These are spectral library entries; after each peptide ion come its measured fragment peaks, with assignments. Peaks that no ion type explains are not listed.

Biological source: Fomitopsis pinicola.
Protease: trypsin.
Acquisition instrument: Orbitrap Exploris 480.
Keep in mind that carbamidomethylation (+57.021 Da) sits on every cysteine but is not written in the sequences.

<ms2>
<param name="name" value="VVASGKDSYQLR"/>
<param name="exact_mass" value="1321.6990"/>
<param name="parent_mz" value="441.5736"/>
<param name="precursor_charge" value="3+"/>
<mzs>136.075 159.076 171.149 175.119 186.123 199.144 288.202 455.243 474.750 483.755 518.269 527.271 553.790 562.784 579.329 612.318 666.353 781.383 909.485 966.495 1053.531</mzs>
<intensities>143 98 999 264 282 242 71 69 72 209 81 301 84 309 132 90 383 827 73 191 99</intensities>
<label>"Y immonium" "internal-AS" "a2" "y1" "internal-GK" "b2" "y2" "y7(2+)" "y8-H2O(2+)" "y8(2+)" "y9-H2O(2+)" "y9(2+)" "y10-H2O(2+)" "y10(2+)" "y4" "y11(2+)" "y5" "y6" "y7" "y8" "y9"</label>
</ms2>
Confidence: almost certain, 99%